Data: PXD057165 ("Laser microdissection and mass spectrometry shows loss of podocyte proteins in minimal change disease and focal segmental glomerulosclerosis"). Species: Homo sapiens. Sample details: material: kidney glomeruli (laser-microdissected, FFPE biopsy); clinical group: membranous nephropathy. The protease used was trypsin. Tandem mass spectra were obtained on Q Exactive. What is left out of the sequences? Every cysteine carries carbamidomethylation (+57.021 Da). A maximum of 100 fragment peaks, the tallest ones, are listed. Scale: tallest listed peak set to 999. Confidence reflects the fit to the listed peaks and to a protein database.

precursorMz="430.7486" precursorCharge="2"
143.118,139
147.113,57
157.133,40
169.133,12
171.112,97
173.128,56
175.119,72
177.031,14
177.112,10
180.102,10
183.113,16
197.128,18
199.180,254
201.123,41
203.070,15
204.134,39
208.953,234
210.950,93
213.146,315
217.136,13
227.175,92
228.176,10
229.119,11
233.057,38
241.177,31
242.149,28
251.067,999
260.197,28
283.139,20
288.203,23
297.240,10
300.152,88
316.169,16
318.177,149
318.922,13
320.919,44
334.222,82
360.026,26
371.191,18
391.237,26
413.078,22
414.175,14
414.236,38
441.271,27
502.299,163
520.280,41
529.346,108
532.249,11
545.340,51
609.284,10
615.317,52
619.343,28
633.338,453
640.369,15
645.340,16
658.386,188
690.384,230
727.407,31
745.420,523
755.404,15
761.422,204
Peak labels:
  147.113 y1
  260.197 y2
  391.237 y3
  520.280 y4
  619.343 y5
  690.384 y6
  761.422 y7
  171.112 b2
  242.149 b3
  143.118 a2
Sequence: VAAVEMLK [0.99]
Mods: none; Chemical formula: C38H69N9O11S; Calculated monoisotopic mass: 859.4837 Da; Precursor error: -1.3 ppm; Matched intensity: 16%; Bonds covered: 7 of 7; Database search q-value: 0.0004; Protein match: Unconventional myosin-Id (MYO1D, O94832); Residues: 804-811; Stretches of unproven order: none